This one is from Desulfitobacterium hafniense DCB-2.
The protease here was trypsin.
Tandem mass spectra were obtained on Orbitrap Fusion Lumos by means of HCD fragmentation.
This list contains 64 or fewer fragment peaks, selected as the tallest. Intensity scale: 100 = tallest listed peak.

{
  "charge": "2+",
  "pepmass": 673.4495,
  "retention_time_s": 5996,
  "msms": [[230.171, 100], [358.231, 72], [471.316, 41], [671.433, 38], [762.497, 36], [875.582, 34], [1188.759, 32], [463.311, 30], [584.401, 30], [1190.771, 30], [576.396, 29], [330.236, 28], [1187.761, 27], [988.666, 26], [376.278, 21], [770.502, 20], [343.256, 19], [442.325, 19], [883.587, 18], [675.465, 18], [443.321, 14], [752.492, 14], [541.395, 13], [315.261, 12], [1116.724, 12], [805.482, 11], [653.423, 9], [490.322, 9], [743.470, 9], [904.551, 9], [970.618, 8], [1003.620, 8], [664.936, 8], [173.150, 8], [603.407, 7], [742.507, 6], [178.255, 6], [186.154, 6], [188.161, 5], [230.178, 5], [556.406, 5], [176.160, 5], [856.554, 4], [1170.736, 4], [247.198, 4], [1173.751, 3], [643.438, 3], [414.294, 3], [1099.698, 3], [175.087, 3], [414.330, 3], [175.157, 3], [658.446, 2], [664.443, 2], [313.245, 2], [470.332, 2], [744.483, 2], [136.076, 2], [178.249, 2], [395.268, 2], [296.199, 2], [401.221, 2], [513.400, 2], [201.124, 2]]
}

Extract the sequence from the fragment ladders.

In neutral form, the 2+ precursor at m/z 673.4495 has a mass of 1344.884 Da.

y-ion series, C-terminus onward, starting at 19.018 (water plus a proton):
y1 376.278: +357.260 = K(+229.16)
y2 463.311: +87.033 = S
y3 576.396: +113.085 = L/I
y4 675.465: +99.069 = V
y5 762.497: +87.032 = S
y6 875.582: +113.085 = L/I
y7 988.666: +113.084 = L/I
MH+ minus the last y ion: 357.23 = Q with the terminal +229.16

b series (read from the N-terminus; start 1.007, a proton):
b1 358.231: +357.224 = Q with the terminal +229.16
b2 471.316: +113.085 = L/I
b3 584.401: +113.085 = L/I
b4 671.433: +87.032 = S
b5 770.502: +99.069 = V
b6 883.587: +113.085 = L/I
b7 970.618: +87.031 = S
From the last b ion to the whole peptide (MH+ - H2O): 357.26 = K(+229.16)

The peptide comes out as [+229.1629]-QILSVLSK[+229.1629], calculated mass 1344.875 Da. These steps cannot tell L from I.

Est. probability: 99%
Annotation: y1 (376.28), y2 (463.31), y3 (576.40), y4 (675.47), y5 (762.50), y6 (875.58), y7 (988.67), b1 (358.23), b2 (471.32), b3 (584.40), b4 (671.43), b5 (770.50), b6 (883.59), b7 (970.62), y5-H2O (744.48), b4-H2O (653.42), b5-H2O (752.49), a1 (330.24), a2 (443.32), a3 (556.41), a4 (643.44), a5 (742.51), precursor-H2O^2 (664.44), precursor-NH3^2 (664.94), int. LS (201.12), intact tag (230.17)